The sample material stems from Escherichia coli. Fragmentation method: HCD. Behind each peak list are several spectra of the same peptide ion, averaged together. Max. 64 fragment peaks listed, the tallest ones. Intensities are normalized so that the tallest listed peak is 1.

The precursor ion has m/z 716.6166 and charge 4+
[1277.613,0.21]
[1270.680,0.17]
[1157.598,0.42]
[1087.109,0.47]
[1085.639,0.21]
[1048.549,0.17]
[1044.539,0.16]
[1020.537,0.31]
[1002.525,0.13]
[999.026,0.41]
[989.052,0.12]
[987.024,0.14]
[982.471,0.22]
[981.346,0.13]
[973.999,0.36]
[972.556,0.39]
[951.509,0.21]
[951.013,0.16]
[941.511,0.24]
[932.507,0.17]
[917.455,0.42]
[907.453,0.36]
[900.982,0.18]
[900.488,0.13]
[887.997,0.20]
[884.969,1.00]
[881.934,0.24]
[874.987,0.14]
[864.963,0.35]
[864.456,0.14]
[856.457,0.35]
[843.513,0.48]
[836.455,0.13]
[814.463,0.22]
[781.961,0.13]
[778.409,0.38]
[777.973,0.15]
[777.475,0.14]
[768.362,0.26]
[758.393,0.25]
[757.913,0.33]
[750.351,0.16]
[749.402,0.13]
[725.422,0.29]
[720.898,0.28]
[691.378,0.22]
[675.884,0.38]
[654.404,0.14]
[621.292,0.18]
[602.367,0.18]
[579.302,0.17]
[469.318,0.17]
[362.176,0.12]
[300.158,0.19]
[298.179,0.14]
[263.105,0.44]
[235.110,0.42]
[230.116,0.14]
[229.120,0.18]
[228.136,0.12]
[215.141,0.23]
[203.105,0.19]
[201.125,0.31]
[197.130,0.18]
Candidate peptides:
1. LTDYGAFVDLGGVDGLLHITDMAWKR 0.99
Calculated monoisotopic mass: 2862.4375 Da; Share of listed intensity explained: 40%; Organism: Escherichia coli
Fragment ions: 691.378 = y5+, 907.453 = y7+, 1020.537 = y8+, 1157.598 = y9+, 579.302 = y9++, 1270.680 = y10+, 720.898 = y12++, 778.409 = y13++, 856.457 = y15++, 884.969 = y16++, 941.511 = y17++, 999.026 = y18++, 215.141 = b2+, 621.292 = b6+, 768.362 = b7+, 1002.525 = y8-H2O+, 932.507 = y17-H2O++, 197.130 = b2-H2O+, 750.351 = b7-H2O+, 201.125 = internal-DL-CO, 228.136 = internal-LGG, 229.120 = internal-DL, 362.176 = internal-FVD